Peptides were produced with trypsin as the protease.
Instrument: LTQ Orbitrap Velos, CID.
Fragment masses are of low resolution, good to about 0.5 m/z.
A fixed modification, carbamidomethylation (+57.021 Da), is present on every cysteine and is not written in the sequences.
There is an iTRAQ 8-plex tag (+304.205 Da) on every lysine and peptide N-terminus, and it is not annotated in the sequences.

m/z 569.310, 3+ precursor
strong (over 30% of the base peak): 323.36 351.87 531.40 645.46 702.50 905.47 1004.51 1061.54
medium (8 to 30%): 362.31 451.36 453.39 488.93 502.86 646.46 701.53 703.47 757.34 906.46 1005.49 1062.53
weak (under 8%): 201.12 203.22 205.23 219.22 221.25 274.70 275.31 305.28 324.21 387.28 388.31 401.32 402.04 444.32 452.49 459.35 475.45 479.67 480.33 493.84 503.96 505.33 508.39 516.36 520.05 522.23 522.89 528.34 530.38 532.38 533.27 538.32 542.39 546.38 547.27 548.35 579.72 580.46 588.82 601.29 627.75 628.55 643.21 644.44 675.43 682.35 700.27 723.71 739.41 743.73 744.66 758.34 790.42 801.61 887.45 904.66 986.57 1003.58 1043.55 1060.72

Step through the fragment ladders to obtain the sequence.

The precursor ion (m/z 569.310, charge 3+) has a neutral mass of 1704.908 Da.

Take water plus a proton (19.018) as the start and read the y series from the C-terminus:
y1 451.36: +432.34 = K(+304.21)
y2 548.35: +96.99 = P
y3 645.46: +97.11 = P
y4 702.50: +57.04 = G
Between the last y ion and the whole peptide (MH+): 1003.42 = an open gap

Reading from the N-terminal end, the b series starts at a proton (1.007):
b1 362.31: +361.30 = G with the terminal +304.21
b? 675.43: +313.12 = an open gap
b? 905.47: +230.04 = a gap that fits D + D, or E + T, or M + V (order open)
b? 1004.51: +99.04 = V
b? 1061.54: +57.03 = G
Remainder from the last b ion to MH+ minus water: 626.36 = an open gap

That gives G[313.12][230.04]VGPPK; these steps do not settle the rest.

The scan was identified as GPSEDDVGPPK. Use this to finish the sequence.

The gap of 313.12 is PSE, calculated 313.127.
The gap of 230.04 is DD, calculated 230.054.
The peptide's calculated mass is 1704.914 Da.

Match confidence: confident, 99%
Peak annotations: y2(2+) at 274.70, y3(2+) at 323.36, y4(2+) at 351.87, b1 at 362.31, y5(2+) at 401.32, b6-H2O(2+) at 444.32, y1 at 451.36, y1 isotope at 452.49, b6(2+) at 453.39, b7-H2O(2+) at 493.84, b7(2+) at 502.86, y7(2+) at 516.36, y2-H2O at 530.38, b8(2+) at 531.40, y2 at 548.35, y3 at 645.46, y3 isotope at 646.46, b4 at 675.43, y4 at 702.50, y4 isotope at 703.47, b6-H2O at 887.45, b6 at 905.47, b6 isotope at 906.46, b7 at 1004.51, b7 isotope at 1005.49, b8-H2O at 1043.55, b8 at 1061.54, b8 isotope at 1062.53